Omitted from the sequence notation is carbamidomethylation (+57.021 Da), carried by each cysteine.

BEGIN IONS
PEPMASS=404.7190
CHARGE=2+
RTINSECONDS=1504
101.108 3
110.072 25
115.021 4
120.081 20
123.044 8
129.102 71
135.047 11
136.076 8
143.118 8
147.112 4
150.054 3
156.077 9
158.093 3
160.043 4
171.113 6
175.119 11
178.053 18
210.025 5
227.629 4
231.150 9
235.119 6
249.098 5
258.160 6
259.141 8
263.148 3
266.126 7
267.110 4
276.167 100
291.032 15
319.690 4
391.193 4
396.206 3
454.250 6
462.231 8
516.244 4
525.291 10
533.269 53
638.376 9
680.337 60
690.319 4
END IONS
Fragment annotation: y1 175.119, y3 391.193, y4 462.231, y6 680.337, b2 276.167, b5 533.269, y1-NH3 158.093, b2-H2O 258.160, b2-NH3 259.141, b5-NH3 516.244, a1 101.108, prec-NH3++ 396.206, Imm-F 120.081
Assignment: KFAADTR
Match probability: 0.99
Modified residues: none; Molecular formula: C35H57N11O11; Calculated mass: 807.4239 Da; Precursor error: -0.6 ppm; Matched intensity: 51%; Observed mass: 807.423 Da; Order not fixed by the main ion series: none

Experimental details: Digested with trypsin. Fragmentation: HCD; instrument: Q Exactive.